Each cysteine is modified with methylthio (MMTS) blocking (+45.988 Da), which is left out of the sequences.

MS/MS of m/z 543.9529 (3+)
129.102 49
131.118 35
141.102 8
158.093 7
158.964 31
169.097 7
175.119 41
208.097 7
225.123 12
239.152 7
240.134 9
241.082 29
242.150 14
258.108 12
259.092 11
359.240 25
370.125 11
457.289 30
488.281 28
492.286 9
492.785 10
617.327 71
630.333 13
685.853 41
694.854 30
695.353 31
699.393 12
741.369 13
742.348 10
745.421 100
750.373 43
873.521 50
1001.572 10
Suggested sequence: LQEEEQKKEELAR
Estimated confidence: firm
Formula: C68H116N20O26
Intensity explained: 72%
Protein match: Targeting protein for Xklp2 (TPX2, Q9ULW0)
Observed mass: 1628.837 Da
Residues the ladder does not order: L1-Q2, L11-A12
Interpreted peaks:
y1-NH3 158.093
y1 175.119
b2-NH3 225.123
int EE-H2O 241.082
b2 242.150
int QE 258.108
int EE 259.092
y3 359.240
y4 488.281
y8-H2O++ 492.286
y8-H2O++ isotope 492.785
y5 617.327
y10++ 630.333
y11-H2O++ 685.853
y11++ 694.854
y11++ isotope 695.353
y6 745.421
y12-NH3++ 750.373
y7 873.521
y8 1001.572

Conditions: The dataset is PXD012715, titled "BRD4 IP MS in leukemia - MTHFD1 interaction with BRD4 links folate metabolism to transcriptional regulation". The sample derives from Homo sapiens. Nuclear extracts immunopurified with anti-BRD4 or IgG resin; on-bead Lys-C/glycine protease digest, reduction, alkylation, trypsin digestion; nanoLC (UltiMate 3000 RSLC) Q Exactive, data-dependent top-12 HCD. Sample details: material: nuclear extract of leukemia cells; treatment: anti-BRD4 pull-down; extract: BRD4 immunopurification, on-bead digest. Enzyme: trypsin. Fragmentation: HCD; instrument: Q Exactive.